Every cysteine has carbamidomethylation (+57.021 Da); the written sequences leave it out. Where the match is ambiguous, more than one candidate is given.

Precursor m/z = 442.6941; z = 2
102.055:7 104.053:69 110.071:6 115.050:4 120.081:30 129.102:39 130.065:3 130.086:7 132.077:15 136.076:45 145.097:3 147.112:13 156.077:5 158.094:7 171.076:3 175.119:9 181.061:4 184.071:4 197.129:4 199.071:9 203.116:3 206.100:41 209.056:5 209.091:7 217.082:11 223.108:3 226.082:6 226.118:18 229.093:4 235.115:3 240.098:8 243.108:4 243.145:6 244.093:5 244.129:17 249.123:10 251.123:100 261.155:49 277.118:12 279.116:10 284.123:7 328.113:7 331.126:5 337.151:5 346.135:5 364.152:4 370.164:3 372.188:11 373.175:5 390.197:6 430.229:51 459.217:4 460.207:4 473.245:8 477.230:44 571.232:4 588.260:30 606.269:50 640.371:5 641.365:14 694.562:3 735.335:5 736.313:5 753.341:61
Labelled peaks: 251.123 = a(2), 104.053 = Imm-M, 753.341 = y(6), 606.269 = y(5), 261.155 = y(2), 477.230 = y(4), 129.102 = y(1)-H2O, 588.260 = y(5)-H2O, 120.081 = Imm-F, 244.129 = y(2)-NH3, 147.112 = y(1), 277.118 = internal FE, 217.082 = internal ES, 372.188 = y(3)-H2O, 249.123 = internal FE-CO, 279.116 = b(2), 199.071 = internal ES-H2O, 102.055 = Imm-E, 130.086 = y(1)-NH3, 390.197 = y(3), 226.082 = internal EN-H2O, 243.145 = y(2)-H2O, 736.313 = y(6)-NH3, 735.335 = y(6)-H2O, 331.126 = internal SEN, 244.093 = internal EN, 373.175 = y(3)-NH3, 460.207 = y(4)-NH3, 459.217 = y(4)-H2O, 364.152 = internal FES
Match: MFESENK
Confidence in the match: 0.99
Mods: none; Chemical formula: C37H57N9O14S; Calculated mass: 883.3746 Da; Mass error: -1.0 ppm; Cleavages seen: 6 of 6; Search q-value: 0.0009; Order not fixed by the main ion series: none

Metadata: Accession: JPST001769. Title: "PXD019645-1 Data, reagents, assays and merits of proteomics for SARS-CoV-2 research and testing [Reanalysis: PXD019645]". Protease for the digest: trypsin. The mass spectrometer was Orbitrap Fusion Lumos.